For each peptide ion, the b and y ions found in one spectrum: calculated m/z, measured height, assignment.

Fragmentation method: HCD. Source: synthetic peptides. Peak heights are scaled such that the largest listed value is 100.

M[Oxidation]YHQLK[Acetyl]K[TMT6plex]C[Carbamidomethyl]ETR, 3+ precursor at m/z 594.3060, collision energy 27
667.38 <100> = y8++
735.91 <95> = y9++
603.35 <61> = y7++
276.17 <39> = y2+
753.38 <39> = b9++
546.81 <34> = y6++
448.16 <18> = b3+
461.75 <13> = y5++
608.84 <11> = b7++
175.12 <10> = y1+
311.11 <10> = b2+
817.44 <10> = y10++
576.22 <8> = b4+
565.24 <7> = y4+
689.31 <7> = b5+
803.90 <7> = b10++
405.21 <2> = y3+

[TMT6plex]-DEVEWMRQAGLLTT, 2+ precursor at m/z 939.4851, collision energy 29
829.43 <100> = b12++
879.96 <87> = b13++
772.89 <61> = b11++
345.20 <34> = b1+
702.35 <33> = b4+
474.24 <29> = b2+
716.35 <21> = b10++
573.31 <18> = b3+
888.43 <15> = b5+
1176.62 <15> = y10+
588.29 <13> = b7++
221.11 <12> = y2+
687.84 <12> = b9++
652.32 <9> = b8++
1305.66 <9> = y11+
1019.47 <8> = b6+
1404.73 <8> = y12+
1533.77 <8> = y13+
859.50 <7> = y8+
990.54 <7> = y9+
1544.77 <3> = b11+
120.07 <2> = y1+
334.20 <2> = y3+
1431.69 <2> = b10+
1657.86 <2> = b12+
1374.67 <1> = b9+

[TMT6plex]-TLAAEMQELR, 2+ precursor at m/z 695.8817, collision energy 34
288.20 <100> = y2+
715.42 <100> = b5+
175.12 <72> = y1+
1103.56 <72> = b8+
1060.55 <53> = y9+
676.34 <50> = y5+
947.46 <47> = y8+
331.22 <46> = b1+
846.46 <43> = b6+
444.30 <40> = b2+
515.34 <40> = b3+
876.42 <36> = y7+
974.52 <36> = b7+
586.38 <30> = b4+
1216.64 <24> = b9+
805.39 <13> = y6+
545.30 <3> = y4+